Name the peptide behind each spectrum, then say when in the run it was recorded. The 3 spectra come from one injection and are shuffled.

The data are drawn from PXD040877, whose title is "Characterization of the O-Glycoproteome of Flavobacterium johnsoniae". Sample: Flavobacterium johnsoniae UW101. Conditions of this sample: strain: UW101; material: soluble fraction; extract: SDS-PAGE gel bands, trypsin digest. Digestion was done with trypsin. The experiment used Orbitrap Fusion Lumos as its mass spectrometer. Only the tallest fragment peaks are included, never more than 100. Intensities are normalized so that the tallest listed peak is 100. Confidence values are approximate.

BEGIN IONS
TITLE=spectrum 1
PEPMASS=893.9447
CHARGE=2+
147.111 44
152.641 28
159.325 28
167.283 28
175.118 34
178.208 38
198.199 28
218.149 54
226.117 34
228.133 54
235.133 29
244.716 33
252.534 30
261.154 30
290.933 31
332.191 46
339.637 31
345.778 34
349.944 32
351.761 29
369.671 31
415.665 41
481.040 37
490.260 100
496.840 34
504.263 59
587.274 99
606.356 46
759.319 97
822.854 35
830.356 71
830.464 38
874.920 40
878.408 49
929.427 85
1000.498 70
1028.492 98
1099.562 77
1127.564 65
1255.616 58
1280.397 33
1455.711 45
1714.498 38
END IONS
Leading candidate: SVERN[Deamidated]GDAVVVQAENAK
How sure: 98%
Labelled peaks: y1 +K (147.111) | y2 +A (218.149) | y3 +N (332.191) | b5 (587.274) | b7 +GD (759.319) | b8 +A (830.356) | b9 +V (929.427) | b10 +V (1028.492) | b11 +V (1127.564) | b12 +Q (1255.616) | b14 +AE (1455.711) | a10 (1000.498) | a11 (1099.562)
Elution time: 25.5 minutes

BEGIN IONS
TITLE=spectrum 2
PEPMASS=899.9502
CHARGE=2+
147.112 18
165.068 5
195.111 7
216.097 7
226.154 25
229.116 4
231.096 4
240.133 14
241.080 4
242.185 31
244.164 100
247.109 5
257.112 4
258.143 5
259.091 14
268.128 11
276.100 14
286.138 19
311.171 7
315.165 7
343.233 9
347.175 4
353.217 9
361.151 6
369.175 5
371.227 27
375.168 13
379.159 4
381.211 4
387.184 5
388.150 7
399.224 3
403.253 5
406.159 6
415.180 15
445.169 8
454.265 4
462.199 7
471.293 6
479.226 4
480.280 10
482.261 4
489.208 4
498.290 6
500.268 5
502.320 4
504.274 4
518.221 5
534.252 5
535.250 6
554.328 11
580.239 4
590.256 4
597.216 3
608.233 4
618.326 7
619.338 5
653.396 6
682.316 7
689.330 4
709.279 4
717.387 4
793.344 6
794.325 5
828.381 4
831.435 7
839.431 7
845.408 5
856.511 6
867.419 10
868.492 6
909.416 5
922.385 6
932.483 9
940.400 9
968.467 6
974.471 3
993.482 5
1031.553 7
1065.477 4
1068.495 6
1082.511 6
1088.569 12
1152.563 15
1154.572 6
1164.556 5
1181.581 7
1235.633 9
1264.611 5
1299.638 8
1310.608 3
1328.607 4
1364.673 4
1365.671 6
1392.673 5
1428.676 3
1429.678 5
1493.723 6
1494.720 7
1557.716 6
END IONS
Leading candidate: LKEEFGYTNVM[Oxidation]QVPK
How sure: 99%
Labelled peaks: y1 +K (147.112) | y2 +P (244.164) | y3 +V (343.233) | y4 +Q (471.293) | y5 +M[Oxidation] (618.326) | y6 +V (717.387) | y7 +N (831.435) | y8 +T (932.483) | y10 +GY (1152.563) | y11 +F (1299.638) | y12 +E (1428.676) | y13 +E (1557.716) | b2 +LK (242.185) | b3 +E (371.227) | b4 +E (500.268) | b7 +FGY (867.419) | b8 +T (968.467) | b9 +N (1082.511) | b10 +V (1181.581) | b11 +M[Oxidation] (1328.607) | y2-H2O (226.154) | y4-NH3 (454.265) | y5-CH4SO (554.328) | y6-CH4SO (653.396) | y9-CH4SO (1031.553) | y10-CH4SO (1088.569) | y11-CH4SO (1235.633) | y12-CH4SO (1364.673) | y13-CH4SO (1493.723) | b3-H2O (353.217) | b4-H2O (482.261) | b9-NH3 (1065.477) | b10-NH3 (1164.556) | b11-CH4SO (1264.611) | b11-H2O (1310.608) | b12-CH4SO (1392.673) | a7 (839.431) | int. TNV (315.165) | int. NVM[Oxidation] (361.151) | int. KEE-H2O (369.175) | int. VM[Oxidation]Q (375.168) | int. YTN (379.159) | int. KEE (387.184) | int. EEF-H2O (388.150) | int. EEF (406.159) | int. TNVM[Oxidation] (462.199) | int. NVM[Oxidation]Q (489.208) | int. KEEF (534.252) | y12-CH4SO isotope (1365.671) | y12 isotope (1429.678) | y13-CH4SO isotope (1494.720)
Elution time: 28.2 minutes

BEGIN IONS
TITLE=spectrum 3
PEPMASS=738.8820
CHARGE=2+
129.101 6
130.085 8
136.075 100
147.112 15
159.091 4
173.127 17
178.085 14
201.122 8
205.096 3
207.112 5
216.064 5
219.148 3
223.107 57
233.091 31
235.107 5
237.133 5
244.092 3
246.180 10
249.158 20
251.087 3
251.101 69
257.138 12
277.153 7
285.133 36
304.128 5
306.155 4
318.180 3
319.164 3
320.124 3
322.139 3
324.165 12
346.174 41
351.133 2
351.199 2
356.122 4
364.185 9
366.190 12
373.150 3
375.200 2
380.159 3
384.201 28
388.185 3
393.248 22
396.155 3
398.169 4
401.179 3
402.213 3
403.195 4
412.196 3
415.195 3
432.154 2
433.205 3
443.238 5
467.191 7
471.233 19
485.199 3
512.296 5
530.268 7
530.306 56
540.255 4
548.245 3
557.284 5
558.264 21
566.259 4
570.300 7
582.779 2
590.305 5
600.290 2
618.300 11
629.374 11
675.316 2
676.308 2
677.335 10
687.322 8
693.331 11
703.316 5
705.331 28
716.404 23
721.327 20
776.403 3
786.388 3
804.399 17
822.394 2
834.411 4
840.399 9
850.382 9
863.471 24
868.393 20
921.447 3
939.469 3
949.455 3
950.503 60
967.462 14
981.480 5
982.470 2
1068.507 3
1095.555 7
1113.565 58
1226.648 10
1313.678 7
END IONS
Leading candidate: YSIYSFSVHFVK
How sure: 90%
Labelled peaks: y1 +K (147.112) | y2 +V (246.180) | y3 +F (393.248) | y4 +H (530.306) | y5 +V (629.374) | y6 +S (716.404) | y7 +F (863.471) | y8 +S (950.503) | y9 +Y (1113.565) | y9 2+ (557.284) | y10 +I (1226.648) | y11 +S (1313.678) | b2 +YS (251.101) | b3 +I (364.185) | y1-H2O (129.101) | y1-NH3 (130.085) | y4-H2O (512.296) | y9-H2O (1095.555) | b2-H2O (233.091) | b3-H2O (346.174) | a2 (223.107) | int. SI-CO (173.127) | int. SI (201.122) | int. SF-CO (207.112) | int. SF (235.107) | int. VH (237.133) | int. IY-CO (249.158) | int. HF-CO (257.138) | int. IY (277.153) | int. HF (285.133) | int. SFS-H2O (304.128) | int. SVH-H2O (306.155) | int. SFS (322.139) | int. SVH (324.165) | int. YSF-H2O (380.159) | int. VHF (384.201) | int. YSF (398.169) | int. FSVH (471.233) | int. YSFS (485.199) | Imm-Y (136.075)
Elution time: 35.6 minutes